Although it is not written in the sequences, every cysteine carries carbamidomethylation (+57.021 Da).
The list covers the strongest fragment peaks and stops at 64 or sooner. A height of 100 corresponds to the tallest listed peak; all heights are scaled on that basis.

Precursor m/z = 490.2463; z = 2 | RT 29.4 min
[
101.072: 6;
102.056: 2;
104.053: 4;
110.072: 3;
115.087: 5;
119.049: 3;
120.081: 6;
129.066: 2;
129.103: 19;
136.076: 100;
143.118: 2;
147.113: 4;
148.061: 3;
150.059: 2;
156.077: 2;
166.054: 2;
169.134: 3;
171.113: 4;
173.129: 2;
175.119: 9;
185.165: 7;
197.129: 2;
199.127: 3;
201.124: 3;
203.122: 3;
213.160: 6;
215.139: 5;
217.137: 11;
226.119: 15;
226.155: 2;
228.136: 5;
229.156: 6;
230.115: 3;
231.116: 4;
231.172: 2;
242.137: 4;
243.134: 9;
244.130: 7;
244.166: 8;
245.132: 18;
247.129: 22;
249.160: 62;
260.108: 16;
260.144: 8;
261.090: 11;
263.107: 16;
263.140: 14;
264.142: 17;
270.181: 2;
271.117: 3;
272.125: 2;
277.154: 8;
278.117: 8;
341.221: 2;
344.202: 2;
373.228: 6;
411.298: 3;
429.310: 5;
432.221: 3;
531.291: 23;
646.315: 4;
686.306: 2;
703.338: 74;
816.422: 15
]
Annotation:
  175.12 y1 +R
  432.22 y3 +QE
  531.29 y4 +V
  646.32 y5 +D
  703.34 y6 +G
  816.42 y7 +L
  277.15 b2 +YL
  686.31 y6-NH3
  249.16 a2
  143.12 internal-LG-CO
  171.11 internal-LG
  228.14 internal-VQ
  272.13 internal-GDV
  101.07 immonium Q
  102.06 immonium E
  136.08 immonium Y
Top candidate: YLGDVQER [99%]
Modifications: none | Calculated monoisotopic mass: 978.4771 Da | Matched intensity: 51% | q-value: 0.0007 | Observed mass: 978.478 Da

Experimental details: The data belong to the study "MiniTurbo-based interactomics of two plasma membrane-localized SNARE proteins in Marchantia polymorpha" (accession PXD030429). Taxon: Marchantia polymorpha. The protein sample was treated with trypsin for digestion. For these measurements the instrument was Q Exactive and fragmentation was done by HCD.